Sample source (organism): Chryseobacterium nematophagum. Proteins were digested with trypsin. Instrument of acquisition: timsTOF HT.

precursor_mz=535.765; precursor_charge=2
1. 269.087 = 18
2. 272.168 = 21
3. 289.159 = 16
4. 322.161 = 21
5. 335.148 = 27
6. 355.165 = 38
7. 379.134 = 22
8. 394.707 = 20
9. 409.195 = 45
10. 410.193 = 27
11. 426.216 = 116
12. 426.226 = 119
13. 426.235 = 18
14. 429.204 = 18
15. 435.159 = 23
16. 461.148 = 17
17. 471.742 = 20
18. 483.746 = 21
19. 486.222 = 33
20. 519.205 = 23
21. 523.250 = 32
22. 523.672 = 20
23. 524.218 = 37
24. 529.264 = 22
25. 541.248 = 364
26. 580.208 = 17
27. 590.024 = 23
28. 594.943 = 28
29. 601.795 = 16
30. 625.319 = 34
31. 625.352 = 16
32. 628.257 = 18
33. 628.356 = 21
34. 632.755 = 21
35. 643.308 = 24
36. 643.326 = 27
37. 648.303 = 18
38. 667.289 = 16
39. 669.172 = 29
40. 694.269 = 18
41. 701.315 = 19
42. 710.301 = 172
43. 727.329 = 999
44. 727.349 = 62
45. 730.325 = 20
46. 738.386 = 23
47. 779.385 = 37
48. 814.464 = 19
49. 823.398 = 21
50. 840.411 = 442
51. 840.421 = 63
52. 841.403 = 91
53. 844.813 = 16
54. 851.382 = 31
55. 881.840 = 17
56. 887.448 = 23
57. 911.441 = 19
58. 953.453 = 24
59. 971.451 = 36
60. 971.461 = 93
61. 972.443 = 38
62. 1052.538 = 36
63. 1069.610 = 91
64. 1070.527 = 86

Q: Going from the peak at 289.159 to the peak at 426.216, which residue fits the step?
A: It works out to 137.057, which fits histidine (H) (residue mass 137.059).

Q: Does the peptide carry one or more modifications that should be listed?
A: Negative.

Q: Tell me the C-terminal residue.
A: The residue is arginine (R).

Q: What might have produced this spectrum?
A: VMIWDHNR (confidence 99%)

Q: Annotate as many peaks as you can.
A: y2 (289.16), y5-H2O++ (355.17), y3-NH3 (409.20), y3 (426.22), y7++ (486.22), y4-NH3 (524.22), y4 (541.25), y5-NH3 (710.30), y5 (727.33), y6-NH3 (823.40), y6 (840.41), y7-H2O (953.45), y7 (971.45)

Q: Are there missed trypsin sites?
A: No.

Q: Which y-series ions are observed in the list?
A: y2, y3, y4, y5, y6 and y7.